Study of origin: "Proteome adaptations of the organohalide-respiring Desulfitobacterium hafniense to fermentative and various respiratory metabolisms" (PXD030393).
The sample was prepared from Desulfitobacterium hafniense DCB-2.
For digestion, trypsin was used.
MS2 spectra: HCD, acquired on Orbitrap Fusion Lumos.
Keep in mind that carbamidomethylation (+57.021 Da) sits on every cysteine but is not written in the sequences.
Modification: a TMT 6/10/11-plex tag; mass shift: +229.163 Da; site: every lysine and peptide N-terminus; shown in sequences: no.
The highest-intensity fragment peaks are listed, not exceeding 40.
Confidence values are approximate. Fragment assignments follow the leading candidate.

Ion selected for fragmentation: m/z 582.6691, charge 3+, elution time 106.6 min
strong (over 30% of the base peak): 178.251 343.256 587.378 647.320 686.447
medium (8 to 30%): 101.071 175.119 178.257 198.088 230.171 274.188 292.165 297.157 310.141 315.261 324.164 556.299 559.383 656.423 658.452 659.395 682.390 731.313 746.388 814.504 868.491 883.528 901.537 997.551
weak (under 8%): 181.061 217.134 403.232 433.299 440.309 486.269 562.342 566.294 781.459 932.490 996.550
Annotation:
175.12	y1
274.19	y2
403.23	y3
647.32	y5
324.16	y5 2+
746.39	y6
932.49	y8
343.26	b1
440.31	b2
587.38	b3
686.45	b4
814.50	b5
901.54	b6
486.27	y4-CH4SO
292.17	y5-CH4SO 2+
682.39	y6-CH4SO
781.46	y7-CH4SO
868.49	y8-CH4SO
996.55	y9-CH4SO
883.53	b6-H2O
315.26	a1
559.38	a3
658.45	a4
101.07	Q immonium
230.17	cleaved tag
997.55	y9-CH4SO 13C
First choice: IPFVQSVVPM(ox)EVR, near certain
PTMs: oxidation on M10
Calculated mass: 1744.9749 Da
Mass error: +6.1 ppm
Cleavages seen: 11 of 12
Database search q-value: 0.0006
Protein match: Band 7 protein (Dhaf_0815, B8FWZ2)
Taxon: Desulfitobacterium hafniense
Measured neutral mass: 1744.985 Da